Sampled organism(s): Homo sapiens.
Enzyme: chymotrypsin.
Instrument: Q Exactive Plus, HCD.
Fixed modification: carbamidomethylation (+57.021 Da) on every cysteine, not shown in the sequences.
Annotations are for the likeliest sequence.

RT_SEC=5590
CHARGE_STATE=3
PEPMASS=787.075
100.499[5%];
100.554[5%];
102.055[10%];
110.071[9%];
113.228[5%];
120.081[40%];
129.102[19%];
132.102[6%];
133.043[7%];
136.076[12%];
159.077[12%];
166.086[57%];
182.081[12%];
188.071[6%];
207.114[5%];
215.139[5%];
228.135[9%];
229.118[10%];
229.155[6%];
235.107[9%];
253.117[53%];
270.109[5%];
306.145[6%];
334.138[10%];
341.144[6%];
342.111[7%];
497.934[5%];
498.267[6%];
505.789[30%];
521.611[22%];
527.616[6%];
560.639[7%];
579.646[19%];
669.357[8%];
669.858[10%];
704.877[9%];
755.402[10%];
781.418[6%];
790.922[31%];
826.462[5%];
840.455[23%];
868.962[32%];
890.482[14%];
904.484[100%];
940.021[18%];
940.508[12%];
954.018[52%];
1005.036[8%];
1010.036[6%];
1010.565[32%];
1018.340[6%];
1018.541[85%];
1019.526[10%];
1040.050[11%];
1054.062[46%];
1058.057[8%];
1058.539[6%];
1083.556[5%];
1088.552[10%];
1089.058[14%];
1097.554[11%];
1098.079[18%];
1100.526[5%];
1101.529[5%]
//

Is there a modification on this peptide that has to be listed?
The answer is no.

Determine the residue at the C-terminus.
That is phenylalanine (F).

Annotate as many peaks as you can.
166.086 (y1 +F), 253.117 (y2 +S), 1010.565 (b9), 505.789 (b9++), 669.357 (b12++ +PTE), 704.877 (b13++ +A), 755.402 (b14++ +T), 790.922 (b15++ +A), 840.455 (b16++ +V), 868.962 (b17++ +G), 904.484 (b18++ +A), 954.018 (b19++ +V), 1018.541 (b20++ +E), 1054.062 (b21++ +A), 235.107 (y2-H2O), 306.145 (y3-H2O), 1089.058 (b22-NH3++), 159.077 (internal AS), 215.139 (internal IT), 228.135 (internal AVG), 229.118 (internal VE), 102.055 (immonium E), 120.081 (immonium F), 669.858 (b12++ iso1)

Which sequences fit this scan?
#1 RRLAPITSDPTEATAVGAVEASF: 0.99

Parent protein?
Pyruvate kinase PKM (PKM, P14618), residues 399 to 421.

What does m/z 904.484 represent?
The ion b18++ accounts for m/z 904.484: the first 18 residues (RRLAPITSDPTEATAVGA), charge 2+.

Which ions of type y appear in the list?
y1 and y2.

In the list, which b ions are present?
b9, b12, b13, b14, b15, b16, b17, b18, b19, b20 and b21.